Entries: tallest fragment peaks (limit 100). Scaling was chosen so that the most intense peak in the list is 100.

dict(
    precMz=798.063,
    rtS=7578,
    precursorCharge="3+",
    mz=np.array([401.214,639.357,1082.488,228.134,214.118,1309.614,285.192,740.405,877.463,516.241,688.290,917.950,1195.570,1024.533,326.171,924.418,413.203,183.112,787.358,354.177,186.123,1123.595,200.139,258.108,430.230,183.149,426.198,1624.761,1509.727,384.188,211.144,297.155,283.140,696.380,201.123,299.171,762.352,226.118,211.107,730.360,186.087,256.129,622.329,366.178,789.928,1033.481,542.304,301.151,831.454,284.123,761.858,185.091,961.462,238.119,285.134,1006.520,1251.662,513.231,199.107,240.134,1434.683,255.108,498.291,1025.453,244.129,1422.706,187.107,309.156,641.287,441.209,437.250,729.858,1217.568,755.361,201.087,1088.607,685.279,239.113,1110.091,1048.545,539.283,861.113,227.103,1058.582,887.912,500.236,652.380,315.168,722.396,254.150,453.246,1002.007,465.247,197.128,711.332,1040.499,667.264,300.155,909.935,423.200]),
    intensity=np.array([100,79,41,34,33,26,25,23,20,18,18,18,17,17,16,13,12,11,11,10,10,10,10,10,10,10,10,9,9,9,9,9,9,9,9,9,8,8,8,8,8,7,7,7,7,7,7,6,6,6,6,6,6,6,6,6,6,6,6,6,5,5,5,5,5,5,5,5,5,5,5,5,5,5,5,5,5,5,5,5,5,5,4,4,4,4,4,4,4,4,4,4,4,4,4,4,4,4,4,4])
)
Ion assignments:
| m/z | ion |
|---|---|
| 401.21 | y3 +PER |
| 516.24 | y4 +D |
| 688.29 | y6 +GD |
| 787.36 | y7 +V |
| 924.42 | y8 +H |
| 513.23 | y9^2+ +T |
| 1082.49 | y10 +G |
| 1195.57 | y11 +L |
| 1309.61 | y12 +N |
| 1422.71 | y13 +L |
| 1509.73 | y14 +S |
| 755.36 | y14^2+ |
| 1624.76 | y15 +D |
| 917.95 | y17^2+ +PL |
| 961.46 | y18^2+ +S |
| 1040.50 | y20^2+ +SA |
| 214.12 | b3 +VGG |
| 384.19 | y3-17 |
| 453.25 | b6-18 |
| 186.12 | a3 |
| 226.12 | internal GVS-18 |
| 238.12 | internal ASP-18 |
| 244.13 | internal GVS |
| 256.13 | internal ASP |
| 297.16 | internal SLN-18 |
| 301.15 | internal GGVS |
| 315.17 | internal SLN |
| 326.17 | internal PLD |
| 413.20 | internal SPLD |
Possible identities:
  VGGVSASPLDSLNLGTHVGDDPER [very strong]
Chemical formula: C100H162N30O38; Calculated mass: 2391.1666 Da; Share of listed intensity explained: 42%; Cleavages seen: 16 of 23; Protein: Purine nucleoside phosphorylase (CT0026, Q8KGE2); Position in protein: 29-52; Precursor neutral mass: 2391.167 Da; Residues whose order the peaks leave open: V1-G3, S5-A6, P8-L9, G19-D20, P22-R24
Looks chimeric with: INAEDPEHM(+15.99)FRPSPGEIQVFHTPGGPGVR/4 at m/z 797.64, with b2 228.13, b3 299.17, y6 542.30, y7 639.36, y8 740.41, y9 877.46, y10 1024.53, y11 1123.60, y12 1251.66

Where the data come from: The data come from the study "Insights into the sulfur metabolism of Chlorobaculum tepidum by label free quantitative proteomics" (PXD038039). Species of origin: Chlorobaculum tepidum TLS. Sample details: material: whole cell lysate; time: 20 hours post incubation. Proteins were cut into peptides with trypsin. Frag. method: HCD.